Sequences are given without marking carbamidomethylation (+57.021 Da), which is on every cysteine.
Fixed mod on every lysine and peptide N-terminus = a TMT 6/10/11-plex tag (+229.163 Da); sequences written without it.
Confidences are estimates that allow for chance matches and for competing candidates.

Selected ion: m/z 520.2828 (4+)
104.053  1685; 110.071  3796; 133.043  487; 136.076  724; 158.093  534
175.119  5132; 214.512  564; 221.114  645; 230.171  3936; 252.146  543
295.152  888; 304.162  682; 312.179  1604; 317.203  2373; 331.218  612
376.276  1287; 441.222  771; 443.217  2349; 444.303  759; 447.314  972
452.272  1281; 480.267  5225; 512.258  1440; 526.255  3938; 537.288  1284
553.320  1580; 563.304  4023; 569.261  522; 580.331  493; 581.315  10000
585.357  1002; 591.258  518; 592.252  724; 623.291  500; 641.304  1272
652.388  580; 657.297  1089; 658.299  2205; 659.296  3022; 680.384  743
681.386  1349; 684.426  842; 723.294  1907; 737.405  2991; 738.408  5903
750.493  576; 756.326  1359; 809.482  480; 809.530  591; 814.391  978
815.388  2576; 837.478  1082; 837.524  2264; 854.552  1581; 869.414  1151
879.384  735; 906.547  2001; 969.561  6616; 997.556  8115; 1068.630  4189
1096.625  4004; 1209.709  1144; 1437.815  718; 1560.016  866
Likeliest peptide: KYSCVILDEAHER
Certainty: firm, 99%
Molecular formula: C85[13C]8H150N22[15N]2O27S
Monoisotopic mass: 2077.1032 Da
Intensity explained: 40%
Cleavages seen: 11 of 12
Protein's organism: Homo sapiens
Measured neutral mass: 2077.102 Da
Order taken from the database: K1-Y2
Labelled peaks:
110.071: imm(H)
133.043: imm(C(cam))
136.076: imm(Y)
158.093: y1-NH3
175.119: y1
221.114: y3 2+
230.171: tag ion
304.162: y2
441.222: y3
512.258: y4
623.291: y5-H2O
641.304: y5
750.493: b2
756.326: y6
809.530: a3
837.524: b3
869.414: y7
969.561: a4
997.556: b4
1068.630: a5
1096.625: b5
1209.709: b6
1437.815: b8

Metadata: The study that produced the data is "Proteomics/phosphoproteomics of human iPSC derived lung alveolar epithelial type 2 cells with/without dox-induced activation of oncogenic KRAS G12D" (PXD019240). Organism(s): Homo sapiens. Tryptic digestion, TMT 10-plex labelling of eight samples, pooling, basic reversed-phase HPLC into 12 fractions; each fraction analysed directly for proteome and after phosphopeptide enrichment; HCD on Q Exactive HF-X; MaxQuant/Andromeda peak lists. The protease here was trypsin. Recorded on Q Exactive HF-X. Where isotope peaks gave a fragment's charge, it was converted to its singly charged m/z.